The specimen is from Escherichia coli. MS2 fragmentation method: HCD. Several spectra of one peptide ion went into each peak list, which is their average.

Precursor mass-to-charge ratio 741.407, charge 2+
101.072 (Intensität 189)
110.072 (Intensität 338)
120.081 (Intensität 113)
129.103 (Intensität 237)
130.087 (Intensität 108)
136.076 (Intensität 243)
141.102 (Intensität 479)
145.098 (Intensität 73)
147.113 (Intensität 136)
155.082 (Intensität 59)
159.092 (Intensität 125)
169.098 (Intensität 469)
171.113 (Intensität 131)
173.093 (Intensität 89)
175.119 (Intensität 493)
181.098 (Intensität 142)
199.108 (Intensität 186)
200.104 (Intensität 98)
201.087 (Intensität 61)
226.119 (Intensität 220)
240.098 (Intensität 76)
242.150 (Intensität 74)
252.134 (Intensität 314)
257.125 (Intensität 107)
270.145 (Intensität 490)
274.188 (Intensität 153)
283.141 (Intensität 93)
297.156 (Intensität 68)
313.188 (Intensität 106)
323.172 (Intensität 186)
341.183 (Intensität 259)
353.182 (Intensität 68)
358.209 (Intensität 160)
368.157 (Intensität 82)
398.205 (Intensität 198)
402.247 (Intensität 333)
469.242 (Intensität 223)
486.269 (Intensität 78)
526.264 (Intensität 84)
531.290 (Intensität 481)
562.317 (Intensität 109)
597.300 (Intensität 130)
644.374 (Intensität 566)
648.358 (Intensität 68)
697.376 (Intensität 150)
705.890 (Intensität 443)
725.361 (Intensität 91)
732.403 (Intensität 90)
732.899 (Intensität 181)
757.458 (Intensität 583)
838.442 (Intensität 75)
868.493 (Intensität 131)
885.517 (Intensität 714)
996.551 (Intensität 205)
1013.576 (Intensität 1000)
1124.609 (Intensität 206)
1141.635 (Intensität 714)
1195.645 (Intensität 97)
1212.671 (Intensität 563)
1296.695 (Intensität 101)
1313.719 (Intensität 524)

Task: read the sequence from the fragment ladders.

Charge 2+ and m/z 741.407 put the neutral mass of the precursor at 1480.799 Da.

The y ladder begins at 19.018 (water plus a proton) and is read from the C-terminus:
y1 175.119: +156.101 = R
y2 274.188: +99.069 = V
y3 402.247: +128.059 = Q
y4 531.290: +129.043 = E
y5 644.374: +113.084 = L/I
y6 757.458: +113.084 = L/I
y7 885.517: +128.059 = Q
y8 1013.576: +128.059 = Q
y9 1141.635: +128.059 = Q
y10 1212.671: +71.036 = A
y11 1313.719: +101.048 = T
Last y -> MH+ (whole peptide): 168.09 = a gap (could be A + P, in either order)

Series: b; read from: N-terminus; start: a proton (1.007):
b2 169.098: +168.091 = a gap (could be A + P, in either order)
b3 270.145: +101.047 = T
b4 341.183: +71.038 = A
b5 469.242: +128.059 = Q
b6 597.300: +128.058 = Q
b7 725.361: +128.061 = Q
b8 838.442: +113.081 = L/I

From these steps alone: [168.091]TAQQQLLEQVR. L stands for leucine or isoleucine, which have the same mass.

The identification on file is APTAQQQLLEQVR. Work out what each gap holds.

AP weighs 168.090, for the gap of 168.091.
Calculated mass 1480.800 Da; observed 1480.799 Da.

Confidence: almost certain, 99%
Interpreted peaks: y1 (175.119) | y2 (274.188) | y3 (402.247) | y4 (531.290) | y5 (644.374) | y6 (757.458) | y7 (885.517) | y8 (1013.576) | y9 (1141.635) | y10 (1212.671) | y11 (1313.719) | y12(2+) (705.890) | b2 (169.098) | b3 (270.145) | b4 (341.183) | b5 (469.242) | b6 (597.300) | b7 (725.361) | b8 (838.442) | y7-NH3 (868.493) | y8-NH3 (996.551) | y9-NH3 (1124.609) | y9-H2O(2+) (562.317) | y10-NH3 (1195.645) | y11-NH3 (1296.695) | y11-H2O(2+) (648.358) | y12-NH3(2+) (697.376) | b3-H2O (252.134) | b4-H2O (323.172) | a2 (141.102) | a3 (242.150) | a4 (313.188) | precursor-H2O(2+) (732.403) | precursor-NH3(2+) (732.899) | int TA-CO (145.098) | int TA-H2O (155.082) | int PT-CO (171.113) | int TA (173.093) | int PT-H2O (181.098) | int PT (199.108) | int AQ (200.104) | int QQ (257.125) | int PTAQ (398.205) | int PTAQQ (526.264) | imm Q (101.072)